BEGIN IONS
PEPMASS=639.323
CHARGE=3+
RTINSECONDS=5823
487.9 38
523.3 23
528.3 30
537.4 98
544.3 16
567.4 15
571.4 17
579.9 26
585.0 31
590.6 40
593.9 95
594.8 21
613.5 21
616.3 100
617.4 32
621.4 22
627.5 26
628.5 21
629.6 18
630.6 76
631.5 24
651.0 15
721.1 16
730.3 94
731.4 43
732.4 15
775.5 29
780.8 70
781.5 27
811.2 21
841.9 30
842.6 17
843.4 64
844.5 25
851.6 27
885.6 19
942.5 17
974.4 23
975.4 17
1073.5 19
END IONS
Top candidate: VGHGTLDMYVLNPVADSK
Probability correct: 0.90
Mods: none | Formula: C84H134N22O27S | Calculated mass: 1914.9509 Da | Bonds covered: 7 of 17 | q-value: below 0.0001 | Neutral mass: 1914.947 Da | Order taken from the database: V1-M8, P13-D16
Explained peaks:
- b9(2+), 487.9
- b10-H2O(2+), 528.3
- b10(2+), 537.4
- b11(2+), 593.9
- y6, 616.3
- y6 iso1, 617.4
- b12(2+), 651.0
- y7, 730.3
- y7 iso1, 731.4
- b8, 811.2
- b16(2+), 841.9
- y8, 843.4
- y8 iso1, 844.5
- b17(2+), 885.6
- y9, 942.5
- b9, 974.4
- b9 iso1, 975.4
- b10, 1073.5

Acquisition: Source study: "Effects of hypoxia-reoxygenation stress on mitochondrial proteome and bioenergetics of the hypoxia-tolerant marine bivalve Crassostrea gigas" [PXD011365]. The sample was sourced from Magallana gigas. The sample: material: gill mitochondria; extract: phosphoprotein-enriched mitochondrial proteins. The sample was digested using trypsin. Fragmentation mode: CID. Fragment m/z values are accurate only to about 0.5.